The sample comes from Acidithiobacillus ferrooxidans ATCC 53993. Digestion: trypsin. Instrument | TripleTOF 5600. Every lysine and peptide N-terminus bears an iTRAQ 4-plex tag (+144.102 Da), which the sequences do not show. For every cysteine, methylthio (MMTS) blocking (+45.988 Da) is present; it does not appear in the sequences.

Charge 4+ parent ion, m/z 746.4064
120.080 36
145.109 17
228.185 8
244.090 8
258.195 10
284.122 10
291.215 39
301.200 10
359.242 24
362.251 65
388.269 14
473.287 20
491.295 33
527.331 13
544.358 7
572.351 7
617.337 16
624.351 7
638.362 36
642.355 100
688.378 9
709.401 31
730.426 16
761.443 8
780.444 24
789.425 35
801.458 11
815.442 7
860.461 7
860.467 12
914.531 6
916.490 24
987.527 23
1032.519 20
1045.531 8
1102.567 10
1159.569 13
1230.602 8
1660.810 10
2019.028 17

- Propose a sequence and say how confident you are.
  #1 LTPADFAGDAGELKTGADALAAFEAK, high

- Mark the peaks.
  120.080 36 Imm-F
145.109 17 cleaved tag
228.185 8 ?
244.090 8 ?
258.195 10 b1
284.122 10 int(PAD)
291.215 39 y1
301.200 10 ?
359.242 24 b2
362.251 65 y2
388.269 14 ?
473.287 20 y3-H2O
491.295 33 y3
527.331 13 b4
544.358 7 int(LKTG)
572.351 7 int(GELK)
617.337 16 ?
624.351 7 b5-H2O
638.362 36 y4
642.355 100 b5
688.378 9 ?
709.401 31 y5
730.426 16 ?
761.443 8 ?
780.444 24 y6
789.425 35 b6
801.458 11 ?
815.442 7 ?
860.461 7 b7
860.467 12 ?
914.531 6 ?
916.490 24 ?
987.527 23 ?
1032.519 20 b9
1045.531 8 b19++
1102.567 10 ?
1159.569 13 ?
1230.602 8 ?
1660.810 10 ?
2019.028 17 b18

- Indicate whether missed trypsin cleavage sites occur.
  missed=1; after K14.

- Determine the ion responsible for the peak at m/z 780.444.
  For m/z 780.444, the assignment is y6: the last 6 residues (AAFEAK), charge 1+.

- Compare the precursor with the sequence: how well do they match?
  The computed m/z is 746.4001; the error is therefore +8.5 ppm.